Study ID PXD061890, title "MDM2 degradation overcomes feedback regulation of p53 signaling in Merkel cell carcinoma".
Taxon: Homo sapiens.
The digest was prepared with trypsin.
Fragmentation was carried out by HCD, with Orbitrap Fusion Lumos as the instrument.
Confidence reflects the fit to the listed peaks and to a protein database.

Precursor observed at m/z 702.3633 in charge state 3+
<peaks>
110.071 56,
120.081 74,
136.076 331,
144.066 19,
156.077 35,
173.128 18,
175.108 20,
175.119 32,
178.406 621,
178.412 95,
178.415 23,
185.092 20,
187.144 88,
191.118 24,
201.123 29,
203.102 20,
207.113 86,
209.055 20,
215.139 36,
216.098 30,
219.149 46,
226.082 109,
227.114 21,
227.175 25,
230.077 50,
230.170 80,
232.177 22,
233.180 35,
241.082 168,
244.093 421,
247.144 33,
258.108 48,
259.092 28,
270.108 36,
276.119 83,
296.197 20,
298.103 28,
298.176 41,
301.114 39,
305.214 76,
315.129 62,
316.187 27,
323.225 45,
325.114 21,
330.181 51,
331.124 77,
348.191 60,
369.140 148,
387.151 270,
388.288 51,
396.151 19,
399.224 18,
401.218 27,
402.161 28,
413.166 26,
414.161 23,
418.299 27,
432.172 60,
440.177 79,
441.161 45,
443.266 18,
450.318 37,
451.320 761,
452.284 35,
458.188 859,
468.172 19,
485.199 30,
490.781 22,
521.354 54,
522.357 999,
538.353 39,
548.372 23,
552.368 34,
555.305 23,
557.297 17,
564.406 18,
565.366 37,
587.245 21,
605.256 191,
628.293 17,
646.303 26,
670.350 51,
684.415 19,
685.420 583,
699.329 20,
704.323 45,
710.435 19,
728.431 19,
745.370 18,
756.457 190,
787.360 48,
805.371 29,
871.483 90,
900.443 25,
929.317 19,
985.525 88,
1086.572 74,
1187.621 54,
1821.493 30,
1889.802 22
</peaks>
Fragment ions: 522.357 y2, 458.188 b4, 451.320 y1, 685.420 y3, 244.093 int DQ, 136.076 immonium Y, 387.151 b3, 605.256 b5, 756.457 y4, 241.082 b2-H2O, 369.140 b3-H2O, 871.483 y5, 187.144 int TL-CO, 985.525 y6, 440.177 b4-H2O, 331.124 int TND, 305.214 intact tag, 120.081 immonium F, 1086.572 y7, 315.129 int DQA, 432.172 int TTND, 348.191 int FVT, 1187.621 y8, 330.181 int FVT-H2O, 230.077 int ND, 787.360 b7-H2O, 219.149 int FV-CO, 704.323 b6, 441.161 b4-NH3, 298.176 int TLT-H2O, 301.114 int NDA, 215.139 int TL, 247.144 int FV, 216.098 int TN, 805.371 b7, 201.123 int VT, 259.092 b2, 402.161 int TNDA, 316.187 int TLT, 900.443 b8-H2O, 587.245 b5-H2O, 203.102 int TT, 185.092 int TT-H2O, 175.108 int TT-CO, 144.066 b1, 173.128 int VT-CO
Peptide call: (ac)-TDQAFVTLTTNDAYAK(tmtpro), secure, 99%
Elemental formula: C87[13C]7H146N20[15N]2O32
Protein match: Glycogenin-1 (GYG1, P46976)
Taxon: Homo sapiens
Precursor neutral mass: 2104.068 Da